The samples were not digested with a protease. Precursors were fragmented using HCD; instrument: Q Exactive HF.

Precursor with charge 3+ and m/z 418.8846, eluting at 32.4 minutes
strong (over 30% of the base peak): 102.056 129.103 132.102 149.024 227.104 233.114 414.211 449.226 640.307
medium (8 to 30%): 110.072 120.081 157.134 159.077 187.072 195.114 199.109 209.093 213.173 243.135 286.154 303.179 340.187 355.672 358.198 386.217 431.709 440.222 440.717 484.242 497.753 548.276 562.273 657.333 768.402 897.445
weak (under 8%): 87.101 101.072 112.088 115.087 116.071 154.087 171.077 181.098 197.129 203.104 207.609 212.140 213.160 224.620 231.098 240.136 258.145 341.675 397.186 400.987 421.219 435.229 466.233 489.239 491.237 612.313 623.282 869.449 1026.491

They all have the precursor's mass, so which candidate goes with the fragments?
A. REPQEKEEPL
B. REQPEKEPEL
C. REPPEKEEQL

The peptide is REQPEKEPEL (B).

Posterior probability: 99%
Peaks accounted for:
mz,ion
132.102,y1
358.198,y3
421.219,y7^2
286.154,b2
414.211,b3
207.609,b3^2
640.307,b5
768.402,b6
897.445,b7
449.226,b7^2
497.753,b8^2
562.273,b9^2
243.135,y2-H2O
340.187,y3-H2O
397.186,b3-NH3
623.282,b5-NH3
440.222,b7-H2O^2
440.717,b7-NH3^2
489.239,b8-NH3^2
386.217,a3
612.313,a5
869.449,a7
199.109,internal PE-CO
209.093,internal PE-H2O
227.104,internal PE
240.136,internal EK-H2O
258.145,internal EK
484.242,internal PEKE
101.072,Q immonium
102.056,E immonium
112.088,R-NH3 immonium